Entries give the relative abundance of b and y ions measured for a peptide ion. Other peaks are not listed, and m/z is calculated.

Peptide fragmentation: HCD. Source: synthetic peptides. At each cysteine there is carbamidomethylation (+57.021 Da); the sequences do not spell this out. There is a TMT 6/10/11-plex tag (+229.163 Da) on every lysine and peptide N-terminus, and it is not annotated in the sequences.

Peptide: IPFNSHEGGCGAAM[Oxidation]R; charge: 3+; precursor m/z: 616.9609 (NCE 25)
343.254(25) (b1+)
463.258(50) (b6++)
527.780(100) (b7++)
531.216(25) (y10++)
556.290(25) (b8++)
701.418(12) (b4+)
753.814(25) (y14++)
788.450(38) (b5+)
795.324(62) (y8+)
924.366(38) (y9+)

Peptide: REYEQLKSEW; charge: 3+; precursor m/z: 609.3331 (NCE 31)
193.639(12) (b1++)
205.097(60) (y1+)
258.161(28) (b2++)
339.692(12) (b3++)
386.271(12) (b1+)
404.214(72) (b4++)
468.243(76) (b5++)
524.785(36) (b6++)
703.414(80) (b7++)
746.930(32) (b8++)
778.430(72) (y4+)
807.420(24) (b4+)
811.451(100) (b9++)
891.514(48) (y5+)
935.478(20) (b5+)
1019.572(36) (y6+)
1048.562(12) (b6+)
1311.678(16) (y8+)

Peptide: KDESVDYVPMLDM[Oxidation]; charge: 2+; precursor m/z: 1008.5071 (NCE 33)
166.053(21) (y1+)
281.080(28) (y2+)
394.164(25) (y3+)
525.205(5) (y4+)
566.816(100) (b6++)
587.428(7) (b1+)
622.258(76) (y5+)
648.348(87) (b7++)
697.882(77) (b8++)
702.455(12) (b2+)
721.326(3) (y6+)
746.408(12) (b9++)
811.929(8) (b10++)
831.498(4) (b3+)
868.471(2) (b11++)
918.530(4) (b4+)
925.984(5) (b12++)
1017.598(5) (b5+)
1132.625(36) (b6+)
1295.688(36) (b7+)
1394.757(34) (b8+)

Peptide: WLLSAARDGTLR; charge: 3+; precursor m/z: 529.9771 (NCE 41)
175.119(100) (y1+)
288.203(8) (y2+)
359.204(3) (y6++)
389.251(6) (y3+)
394.722(3) (y7++)
416.250(53) (b1+)
430.241(6) (y8++)
446.272(78) (y4+)
473.757(6) (y9++)
514.316(7) (b7++)
529.334(86) (b2+)
561.299(34) (y5+)
571.830(15) (b8++)
586.841(24) (y11++)
600.340(9) (b9++)
642.418(33) (b3+)
650.864(22) (b10++)
707.406(13) (b11++)
717.400(39) (y6+)
729.450(29) (b4+)
800.487(13) (b5+)
859.474(2) (y8+)
871.524(7) (b6+)
946.506(3) (y9+)
1059.591(2) (y10+)
1300.721(1) (b10+)

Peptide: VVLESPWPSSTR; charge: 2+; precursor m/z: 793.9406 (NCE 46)
175.119(41) (y1+)
276.167(8) (y2+)
329.239(100) (b1+)
363.199(7) (y3+)
428.307(67) (b2+)
450.231(4) (y4+)
541.391(37) (b3+)
547.283(25) (y5+)
670.434(44) (b4+)
733.363(3) (y6+)
757.466(27) (b5+)
830.416(13) (y7+)
917.448(15) (y8+)
1046.490(4) (y9+)
1159.574(4) (y10+)
1258.643(3) (y11+)
1412.762(2) (b11+)

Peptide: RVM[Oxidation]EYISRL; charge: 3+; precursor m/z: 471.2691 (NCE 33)
132.102(16) (y1+)
193.639(16) (b1++)
243.174(4) (b2++)
244.663(7) (y4++)
288.203(6) (y2+)
316.691(6) (b3++)
326.195(4) (y5++)
375.235(80) (y3+)
381.212(25) (b4++)
386.271(3) (b1+)
462.744(37) (b5++)
488.319(100) (y4+)
519.286(29) (b6++)
562.802(33) (b7++)
651.382(64) (y5+)
780.425(25) (y6+)

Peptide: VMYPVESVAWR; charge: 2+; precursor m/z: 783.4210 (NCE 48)
175.119(59) (y1+)
329.239(100) (b1+)
361.198(10) (y2+)
460.279(74) (b2+)
531.304(5) (y4+)
618.336(15) (y5+)
623.342(64) (b3+)
720.395(3) (b4+)
747.378(2) (y6+)
819.464(7) (b5+)
846.447(2) (y7+)
943.500(6) (y8+)
948.506(5) (b6+)
1035.538(1) (b7+)
1106.563(1) (y9+)
1237.603(1) (y10+)